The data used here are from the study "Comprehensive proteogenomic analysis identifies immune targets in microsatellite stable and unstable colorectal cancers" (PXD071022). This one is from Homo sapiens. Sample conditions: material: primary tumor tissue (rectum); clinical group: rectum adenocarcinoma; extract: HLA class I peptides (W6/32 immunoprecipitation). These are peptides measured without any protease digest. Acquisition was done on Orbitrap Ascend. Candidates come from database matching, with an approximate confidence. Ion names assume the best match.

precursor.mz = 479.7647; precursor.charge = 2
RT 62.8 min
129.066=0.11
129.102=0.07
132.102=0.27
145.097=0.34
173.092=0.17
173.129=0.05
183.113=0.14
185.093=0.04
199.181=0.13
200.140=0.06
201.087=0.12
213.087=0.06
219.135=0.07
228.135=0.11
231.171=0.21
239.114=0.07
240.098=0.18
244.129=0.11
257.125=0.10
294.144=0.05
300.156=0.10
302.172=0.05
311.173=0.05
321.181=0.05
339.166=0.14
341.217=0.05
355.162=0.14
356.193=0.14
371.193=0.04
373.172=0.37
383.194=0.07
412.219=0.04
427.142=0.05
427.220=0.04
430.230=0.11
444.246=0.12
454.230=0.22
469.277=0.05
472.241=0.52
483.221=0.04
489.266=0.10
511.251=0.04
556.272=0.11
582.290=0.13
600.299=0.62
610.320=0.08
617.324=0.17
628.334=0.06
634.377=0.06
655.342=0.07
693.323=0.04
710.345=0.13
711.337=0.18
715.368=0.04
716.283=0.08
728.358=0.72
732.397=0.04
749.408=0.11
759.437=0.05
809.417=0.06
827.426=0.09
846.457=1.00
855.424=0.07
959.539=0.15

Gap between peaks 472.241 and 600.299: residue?
Here the gap is 128.058, a match for glutamine (Q) with its residue mass of 128.059.

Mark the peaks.
y1 at 132.102 | a2 at 145.097 | b2 at 173.092 | internal VQ-CO at 200.140 | internal AE at 201.087 | internal VQ at 228.135 | y2 at 231.171 | b3 at 244.129 | internal QQ at 257.125 | internal AEV at 300.156 | y3-H2O at 341.217 | b4-H2O at 355.162 | internal VQQ at 356.193 | internal AAEV at 371.193 | b4 at 373.172 | a5 at 444.246 | b5-H2O at 454.230 | y4-H2O at 469.277 | b5 at 472.241 | b6-H2O at 582.290 | b6 at 600.299 | b7-H2O at 710.345 | b7-NH3 at 711.337 | b7 at 728.358 | b8-H2O at 809.417 | b8 at 827.426

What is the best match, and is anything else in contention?
TAAEVQQVL, confident, 99%
Further peaks fit a co-eluting peptide: IPDSSKISL/2 at m/z 480.28, with y2 at 219.135 | b6 at 628.334 | y6 at 634.377 | y7 at 749.408 | y8 at 846.457